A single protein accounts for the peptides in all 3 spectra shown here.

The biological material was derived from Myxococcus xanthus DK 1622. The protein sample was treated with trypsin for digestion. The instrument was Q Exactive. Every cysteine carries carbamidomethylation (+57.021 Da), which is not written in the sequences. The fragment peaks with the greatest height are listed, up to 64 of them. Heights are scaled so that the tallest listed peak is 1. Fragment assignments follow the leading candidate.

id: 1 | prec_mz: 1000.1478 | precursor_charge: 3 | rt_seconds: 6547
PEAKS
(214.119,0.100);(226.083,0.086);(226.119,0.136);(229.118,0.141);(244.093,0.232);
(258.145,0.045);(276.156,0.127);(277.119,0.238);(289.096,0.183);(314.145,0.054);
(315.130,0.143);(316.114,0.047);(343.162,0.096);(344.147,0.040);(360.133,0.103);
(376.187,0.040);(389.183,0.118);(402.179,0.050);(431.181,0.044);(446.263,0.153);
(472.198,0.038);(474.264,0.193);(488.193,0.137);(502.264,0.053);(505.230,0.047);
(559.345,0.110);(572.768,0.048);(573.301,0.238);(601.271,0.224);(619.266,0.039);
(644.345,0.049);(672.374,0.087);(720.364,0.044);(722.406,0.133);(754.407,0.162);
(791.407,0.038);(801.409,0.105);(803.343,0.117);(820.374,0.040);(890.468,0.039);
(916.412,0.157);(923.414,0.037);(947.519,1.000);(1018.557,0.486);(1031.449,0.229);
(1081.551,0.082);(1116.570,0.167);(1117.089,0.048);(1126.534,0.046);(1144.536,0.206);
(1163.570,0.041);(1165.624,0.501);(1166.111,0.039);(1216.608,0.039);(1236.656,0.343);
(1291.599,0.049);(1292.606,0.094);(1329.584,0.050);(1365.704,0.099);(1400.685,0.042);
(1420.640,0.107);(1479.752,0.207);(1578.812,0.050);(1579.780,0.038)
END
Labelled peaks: y2 276.156, y4 446.263, y5 559.345, y6 722.406, y8 947.519, y8^2 474.264, y9 1018.557, y10 1165.624, y11 1236.656, y12 1365.704, y13 1479.752, y14 1578.812, b3 360.133, b4 488.193, b5 601.271, b7 803.343, b8 916.412, b9 1031.449, b10 1144.536, b11 1291.599, b12 1420.640, y2-H2O 258.145, internal-VN 214.119, internal-NE-H2O 226.083, internal-PQ 226.119, internal-DI 229.118, internal-NE 244.093, internal-FE 277.119, internal-QC 289.096, internal-NEA 315.130, internal-EVN 343.162, internal-DID 344.147, internal-DLF 376.187, internal-PQY 389.183, internal-CQL 402.179, internal-SDID 431.181, internal-PQYL 502.264, internal-DLFE 505.230, internal-PQYLA 573.301, internal-PQYLAV 672.374
Suggested sequence: AQCQLSDIDLFEVNEAFAPQYLAVEK
Reliability: 90%
Other candidates: none found

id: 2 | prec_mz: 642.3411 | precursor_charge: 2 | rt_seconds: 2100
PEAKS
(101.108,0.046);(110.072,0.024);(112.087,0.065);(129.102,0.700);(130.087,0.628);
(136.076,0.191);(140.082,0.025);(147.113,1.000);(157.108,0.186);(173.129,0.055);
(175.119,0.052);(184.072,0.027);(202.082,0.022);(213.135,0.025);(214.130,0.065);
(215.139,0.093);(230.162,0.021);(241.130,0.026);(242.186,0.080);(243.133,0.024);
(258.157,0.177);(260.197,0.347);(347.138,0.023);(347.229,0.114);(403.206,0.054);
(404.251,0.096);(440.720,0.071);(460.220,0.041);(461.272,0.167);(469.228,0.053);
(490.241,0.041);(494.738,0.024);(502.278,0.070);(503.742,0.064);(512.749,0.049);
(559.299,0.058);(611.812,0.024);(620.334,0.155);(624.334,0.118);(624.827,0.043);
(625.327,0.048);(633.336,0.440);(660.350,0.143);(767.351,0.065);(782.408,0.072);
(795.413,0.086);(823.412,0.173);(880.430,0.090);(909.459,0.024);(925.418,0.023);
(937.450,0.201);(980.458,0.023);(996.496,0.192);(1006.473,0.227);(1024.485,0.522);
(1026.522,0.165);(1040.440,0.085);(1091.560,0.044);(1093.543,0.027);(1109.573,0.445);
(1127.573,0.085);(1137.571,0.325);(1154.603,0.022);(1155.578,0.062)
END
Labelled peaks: y1 147.113, y2 260.197, y3 347.229, y4 404.251, y5 461.272, y6 624.334, y8 782.408, y10 1026.522, y11 1127.573, b2 258.157, b4 502.278, b5 559.299, b6 660.350, b7 823.412, b8 880.430, b8^2 440.720, b9 937.450, b9^2 469.228, b10 1024.485, b10^2 512.749, b11 1137.571, y1-H2O 129.102, y1-NH3 130.087, y2-H2O 242.186, y11-H2O 1109.573, b2-NH3 241.130, b7-H2O^2 403.206, b10-H2O 1006.473, b10-H2O^2 503.742, a2 230.162, a7 795.413, a9 909.459, a10 996.496, precursor-H2O^2 633.336, internal-GGS-H2O 184.072, internal-GGS 202.082, imm. K 101.108, imm. R-NH3 112.087, imm. Y 136.076
Suggested sequence: RTPFGTYGGSLK
Reliability: 99%
Other candidates: none found

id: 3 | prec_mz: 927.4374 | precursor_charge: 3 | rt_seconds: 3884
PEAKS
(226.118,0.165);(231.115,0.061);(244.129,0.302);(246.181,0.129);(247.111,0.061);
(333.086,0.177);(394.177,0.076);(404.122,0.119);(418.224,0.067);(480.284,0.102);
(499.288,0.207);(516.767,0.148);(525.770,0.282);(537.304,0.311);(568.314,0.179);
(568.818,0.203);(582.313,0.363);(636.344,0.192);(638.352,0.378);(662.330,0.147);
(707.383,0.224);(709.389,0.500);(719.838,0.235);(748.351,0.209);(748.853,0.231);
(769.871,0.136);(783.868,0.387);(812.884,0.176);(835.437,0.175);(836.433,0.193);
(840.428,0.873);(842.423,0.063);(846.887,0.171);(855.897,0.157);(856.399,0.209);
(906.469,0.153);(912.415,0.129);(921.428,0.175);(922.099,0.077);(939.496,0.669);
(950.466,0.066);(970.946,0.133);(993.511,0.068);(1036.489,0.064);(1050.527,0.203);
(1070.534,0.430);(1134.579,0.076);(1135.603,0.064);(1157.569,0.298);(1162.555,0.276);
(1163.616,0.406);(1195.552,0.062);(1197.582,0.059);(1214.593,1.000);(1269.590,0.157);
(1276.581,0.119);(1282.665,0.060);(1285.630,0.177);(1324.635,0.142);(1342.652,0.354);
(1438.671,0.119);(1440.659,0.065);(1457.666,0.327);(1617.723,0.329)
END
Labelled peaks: y2 246.181, y4 480.284, y5 537.304, y6 638.352, y7 709.389, y8 840.428, y9 939.496, y10 1070.534, y11 1157.569, y12 1214.593, y13 1285.630, y14 1342.652, y15 1457.666, y16 1617.723, b2 244.129, b5 499.288, b6 636.344, b7 707.383, b9 835.437, b9^2 418.224, b10 906.469, b11 993.511, b12 1050.527, b12^2 525.770, b13 1163.616, b13^2 582.313, b14^2 662.330, b15 1438.671, b15^2 719.838, b16^2 748.351, b17^2 783.868, b19^2 855.897, b20^2 921.428, b21^2 970.946, y14-H2O 1324.635, y15-NH3 1440.659, b2-H2O 226.118, b12-H2O^2 516.767, b19-H2O^2 846.887, b20-H2O^2 912.415, internal-MV 231.115, internal-CDG 333.086, internal-CDGA 404.122, b16^2 iso1 748.853, b19^2 iso1 856.399
Suggested sequence: KDGVVHAGAASGICDGAGSMVMATGSFVK
Reliability: 90%
Other candidates: none found

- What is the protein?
  Beta-ketothiolase (bktB, Q1D003).

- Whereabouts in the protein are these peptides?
  RTPFGTYGGSLK (17-28), KDGVVHAGAASGICDGAGSMVMATGSFVK (243-271), AQCQLSDIDLFEVNEAFAPQYLAVEK (309-334).

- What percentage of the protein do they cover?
  Sequence coverage: 67/398 residues, 17%.